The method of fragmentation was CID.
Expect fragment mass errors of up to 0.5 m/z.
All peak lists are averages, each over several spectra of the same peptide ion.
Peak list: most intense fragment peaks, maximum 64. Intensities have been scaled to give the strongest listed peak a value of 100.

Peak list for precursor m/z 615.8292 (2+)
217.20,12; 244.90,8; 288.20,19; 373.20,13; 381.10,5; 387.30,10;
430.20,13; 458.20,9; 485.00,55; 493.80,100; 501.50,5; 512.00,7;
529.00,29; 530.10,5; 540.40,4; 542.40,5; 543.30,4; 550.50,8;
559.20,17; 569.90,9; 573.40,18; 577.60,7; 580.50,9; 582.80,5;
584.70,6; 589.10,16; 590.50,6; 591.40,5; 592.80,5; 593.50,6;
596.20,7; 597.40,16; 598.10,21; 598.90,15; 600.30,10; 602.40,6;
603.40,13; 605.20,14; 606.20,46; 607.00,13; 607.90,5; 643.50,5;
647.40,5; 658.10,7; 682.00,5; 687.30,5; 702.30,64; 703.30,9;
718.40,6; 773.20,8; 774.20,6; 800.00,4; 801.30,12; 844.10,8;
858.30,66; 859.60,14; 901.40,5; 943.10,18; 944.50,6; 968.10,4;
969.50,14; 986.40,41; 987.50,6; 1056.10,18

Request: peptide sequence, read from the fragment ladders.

The 2+ precursor ion, m/z 615.8292, has neutral mass 1229.644 Da.

y fragments, read from the C-terminus, starting with one water and one proton (19.018):
y2 288.20: +269.18 = a gap that fits L/I + R (order open)
y3 387.30: +99.10 = V
y4 458.20: +70.90 = A
y5 573.40: +115.20 = D
y6 702.30: +128.90 = E
y7 801.30: +99.00 = V
y8 858.30: +57.00 = G
y9 986.40: +128.10 = K/Q
From the final y ion to the whole peptide (MH+): 244.25 = a gap that fits D + E, or F + P, or L/I + M, or M(+15.99) + P (order open)

b ladder as read from the N-terminus, with a proton (1.007) as the base:
b2 244.90: +243.89 = a gap that fits D + E, or F + P, or L/I + M, or M(+15.99) + P (order open)
b3 373.20: +128.30 = K/Q
b4 430.20: +57.00 = G
b5 529.00: +98.80 = V
b6 658.10: +129.10 = E
b7 773.20: +115.10 = D
b8 844.10: +70.90 = A
b9 943.10: +99.00 = V
(MH+ - H2O) less the final b ion: 269.54 = a gap that fits L/I + R (order open)

The steps fix {243.89}(K/Q)GVEDAV{269.18}, where a mass stands for residues that they leave open.

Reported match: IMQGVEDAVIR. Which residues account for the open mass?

IM accounts for the 243.89 gap (calc. 244.125).
IR accounts for the 269.18 gap (calc. 269.185).
The whole peptide comes to 1229.644 Da, against 1229.644 measured.

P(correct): 99%
Labelled peaks:
493.80	y9++
858.30	y8
702.30	y6
986.40	y9
529.00	b5
288.20	y2
573.40	y5
943.10	b9
559.20	y10++
430.20	b4
373.20	b3
801.30	y7
217.20	a2
387.30	y3
458.20	y4
703.30	y6 M+1
244.90	b2
844.10	b8
773.20	b7
658.10	b6
512.00	b5-NH3
987.50	y9 M+1
530.10	b5 M+1